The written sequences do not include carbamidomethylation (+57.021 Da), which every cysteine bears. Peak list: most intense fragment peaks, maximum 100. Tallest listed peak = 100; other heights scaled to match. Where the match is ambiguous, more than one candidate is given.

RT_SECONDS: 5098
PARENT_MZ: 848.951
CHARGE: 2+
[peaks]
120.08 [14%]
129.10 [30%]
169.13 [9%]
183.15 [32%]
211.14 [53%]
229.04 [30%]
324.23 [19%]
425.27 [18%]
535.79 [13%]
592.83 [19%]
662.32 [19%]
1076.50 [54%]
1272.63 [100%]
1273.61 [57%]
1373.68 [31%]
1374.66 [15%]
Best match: PLITPVPTSENPFRE
Conf.: 90%
Next best: none found
Modified residues: none
Monoisotopic mass: 1695.8832 Da
Bond coverage: 5 of 14
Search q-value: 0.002
Species: Homo sapiens
Termini: one end was not made by the enzyme
Peaks accounted for:
y11: 1272.63
y9: 1076.50
b2: 211.14
a2: 183.15
y12: 1373.68
b3: 324.23
y5: 662.32
b4: 425.27
Imm-F: 120.08

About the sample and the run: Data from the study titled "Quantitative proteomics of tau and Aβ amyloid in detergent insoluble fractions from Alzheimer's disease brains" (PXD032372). Sampled organism(s): Homo sapiens. Conditions of this sample: material: frontal cortex; clinical group: Alzheimer's disease. Protease for the digest: Lys-N. Mass spectrometer: Orbitrap Eclipse. Fragmentation method: HCD.